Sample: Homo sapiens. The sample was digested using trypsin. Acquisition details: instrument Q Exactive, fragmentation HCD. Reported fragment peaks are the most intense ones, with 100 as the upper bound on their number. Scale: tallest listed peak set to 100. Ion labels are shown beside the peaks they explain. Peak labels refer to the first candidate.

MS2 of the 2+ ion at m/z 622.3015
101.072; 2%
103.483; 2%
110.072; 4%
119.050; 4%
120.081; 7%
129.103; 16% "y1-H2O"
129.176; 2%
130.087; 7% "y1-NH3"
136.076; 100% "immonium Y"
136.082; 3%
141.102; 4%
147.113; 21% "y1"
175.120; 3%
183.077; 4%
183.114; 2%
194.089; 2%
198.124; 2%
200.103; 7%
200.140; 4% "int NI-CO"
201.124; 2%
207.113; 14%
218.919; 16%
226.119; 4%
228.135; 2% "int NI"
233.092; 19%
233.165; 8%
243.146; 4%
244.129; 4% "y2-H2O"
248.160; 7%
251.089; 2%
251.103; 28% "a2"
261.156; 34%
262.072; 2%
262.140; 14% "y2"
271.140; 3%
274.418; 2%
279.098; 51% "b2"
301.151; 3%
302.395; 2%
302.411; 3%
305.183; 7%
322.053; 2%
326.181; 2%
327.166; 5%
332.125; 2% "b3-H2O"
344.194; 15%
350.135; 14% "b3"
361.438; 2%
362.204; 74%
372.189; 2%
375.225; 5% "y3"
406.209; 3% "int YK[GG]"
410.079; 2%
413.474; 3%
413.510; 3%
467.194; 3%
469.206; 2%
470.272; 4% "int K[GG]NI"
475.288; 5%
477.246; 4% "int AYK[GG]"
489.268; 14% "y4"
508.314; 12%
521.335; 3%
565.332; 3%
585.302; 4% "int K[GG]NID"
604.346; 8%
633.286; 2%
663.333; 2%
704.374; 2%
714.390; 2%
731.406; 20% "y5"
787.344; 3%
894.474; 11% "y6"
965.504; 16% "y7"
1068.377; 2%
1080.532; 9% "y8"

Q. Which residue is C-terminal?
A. K (lysine).

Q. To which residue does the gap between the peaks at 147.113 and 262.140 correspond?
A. Observed difference: 115.027. Matching residue: aspartate (D). Residue mass: 115.027.

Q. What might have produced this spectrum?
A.
#1 YDAYK[GG]NIDK: 99%

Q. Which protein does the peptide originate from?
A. NEDD4-binding protein 2 (N4BP2, Q86UW6), residues 868 to 876.

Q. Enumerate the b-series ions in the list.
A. b2 and b3.

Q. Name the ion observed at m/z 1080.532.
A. The ion at m/z 1080.532 is y8, corresponding to the last 8 residues (DAYKNIDK), charge 1+.